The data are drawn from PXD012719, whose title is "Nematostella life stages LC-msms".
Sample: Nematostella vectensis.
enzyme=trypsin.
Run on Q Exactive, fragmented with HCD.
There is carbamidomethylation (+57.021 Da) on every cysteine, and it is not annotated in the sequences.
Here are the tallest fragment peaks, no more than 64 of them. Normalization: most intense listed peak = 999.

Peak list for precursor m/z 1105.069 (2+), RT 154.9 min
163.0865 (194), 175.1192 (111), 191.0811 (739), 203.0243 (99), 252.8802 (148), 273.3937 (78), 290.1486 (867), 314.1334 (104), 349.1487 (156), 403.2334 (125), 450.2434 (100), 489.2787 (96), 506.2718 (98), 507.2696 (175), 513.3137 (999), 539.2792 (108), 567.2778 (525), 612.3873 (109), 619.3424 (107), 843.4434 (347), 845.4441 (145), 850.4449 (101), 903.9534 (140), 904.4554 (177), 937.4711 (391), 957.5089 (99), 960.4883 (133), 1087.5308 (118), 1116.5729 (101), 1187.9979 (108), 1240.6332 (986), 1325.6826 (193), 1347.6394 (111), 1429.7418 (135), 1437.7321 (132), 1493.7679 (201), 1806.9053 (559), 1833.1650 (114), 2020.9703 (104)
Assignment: [+43.0058]-FVLPTDGPVPWDTEVPGAIR
Conf.: 0.40
Runners-up: another sequence or form [0.60]
Precursor neutral mass: 2208.123 Da
Labelled peaks:
163.0865 194 a1
175.1192 111 y1
191.0811 739 b1
203.0243 99 unknown
252.8802 148 unknown
273.3937 78 unknown
290.1486 867 b2
314.1334 104 int. PTD
349.1487 156 unknown
403.2334 125 b3
450.2434 100 unknown
489.2787 96 unknown
506.2718 98 unknown
507.2696 175 unknown
513.3137 999 y5
539.2792 108 unknown
567.2778 525 int. PTDGPV
612.3873 109 y6
619.3424 107 unknown
843.4434 347 unknown
845.4441 145 unknown
850.4449 101 unknown
903.9534 140 y17++
904.4554 177 y17++ isotope
937.4711 391 unknown
957.5089 99 y9
960.4883 133 y18++
1087.5308 118 unknown
1116.5729 101 unknown
1187.9979 108 unknown
1240.6332 986 y11
1325.6826 193 unknown
1347.6394 111 unknown
1429.7418 135 unknown
1437.7321 132 unknown
1493.7679 201 y14
1806.9053 559 y17
1833.1650 114 unknown
2020.9703 104 unknown